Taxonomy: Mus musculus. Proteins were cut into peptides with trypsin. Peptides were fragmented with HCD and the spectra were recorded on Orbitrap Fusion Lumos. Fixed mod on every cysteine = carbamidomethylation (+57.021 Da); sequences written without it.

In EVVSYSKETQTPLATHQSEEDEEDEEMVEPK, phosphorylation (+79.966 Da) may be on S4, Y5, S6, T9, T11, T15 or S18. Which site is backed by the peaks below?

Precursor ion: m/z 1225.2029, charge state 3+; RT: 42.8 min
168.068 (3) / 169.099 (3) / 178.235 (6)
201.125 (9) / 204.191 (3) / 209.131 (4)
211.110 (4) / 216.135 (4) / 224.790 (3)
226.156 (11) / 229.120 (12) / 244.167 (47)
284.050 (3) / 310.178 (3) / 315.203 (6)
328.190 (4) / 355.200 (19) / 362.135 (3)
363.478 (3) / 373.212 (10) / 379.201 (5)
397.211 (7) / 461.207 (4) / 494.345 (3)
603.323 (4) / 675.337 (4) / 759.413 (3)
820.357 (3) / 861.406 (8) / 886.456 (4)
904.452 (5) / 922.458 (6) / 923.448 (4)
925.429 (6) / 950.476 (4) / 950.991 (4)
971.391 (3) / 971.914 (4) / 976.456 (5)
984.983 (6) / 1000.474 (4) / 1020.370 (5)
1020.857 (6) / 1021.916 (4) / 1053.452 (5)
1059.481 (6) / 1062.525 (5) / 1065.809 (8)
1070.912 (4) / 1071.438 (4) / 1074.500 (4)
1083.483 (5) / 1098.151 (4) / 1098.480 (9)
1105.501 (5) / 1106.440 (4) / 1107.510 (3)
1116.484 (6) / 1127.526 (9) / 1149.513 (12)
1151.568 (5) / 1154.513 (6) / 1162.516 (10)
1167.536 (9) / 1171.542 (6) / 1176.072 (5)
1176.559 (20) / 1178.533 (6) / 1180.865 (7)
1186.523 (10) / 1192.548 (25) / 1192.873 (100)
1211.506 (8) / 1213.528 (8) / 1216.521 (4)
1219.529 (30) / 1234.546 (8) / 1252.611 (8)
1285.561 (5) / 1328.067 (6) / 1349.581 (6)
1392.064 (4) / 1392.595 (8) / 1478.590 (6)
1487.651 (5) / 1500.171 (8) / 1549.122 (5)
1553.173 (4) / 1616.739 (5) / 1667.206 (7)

There is a fit between b16(2+) at 886.456, b17(2+) at 950.476 and y16(2+) at 1020.370 and S18, and none between b16(2+) at 886.456, b17(2+) at 950.476 and y16(2+) at 1020.370 and T15. The ions y16(2+) at 1020.370, y17(2+) at 1070.912 and b11 at 1252.611 fit S18 and not T11. The assignment to S18 agrees with y16(2+) at 1020.370, b10 at 1151.568 and b11 at 1252.611, while the assignment to T9 does not. Answer: S18 (EVVSYSKETQTPLATHQS[+79.9663]EEDEEDEEMVEPK).

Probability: 99%
Peak labels: y2 244.167, y3 373.212, y5 603.323, y7 861.406, y12 1478.590, y16(2+) 1020.370, y17(2+) 1070.912, y18(2+) 1106.440, y20(2+) 1211.506, b2 229.120, b3 328.190, b7(2+) 397.211, b8 922.458, b10 1151.568, b11 1252.611, b12(2+) 675.337, b16(2+) 886.456, b17(2+) 950.476, b23(2+) 1349.581, y2-H2O 226.156, y3-H2O 355.200, y10-H2O 1216.521, y16-H3PO4(2+) 971.391, y17-H3PO4(2+) 1021.916, y20-H3PO4(2+) 1162.516, b2-H2O 211.110, b3-H2O 310.178, b8-H2O 904.452, b18-H3PO4(2+) 984.983, b20-NH3(2+) 1154.513, b21-H3PO4(2+) 1171.542, a2 201.125, precursor-H3PO4(3+) 1192.548, precursor-NH3(3+) 1219.529, int. SK 216.135, int. YSK 379.201, precursor-H3PO4(3+) iso1 1192.873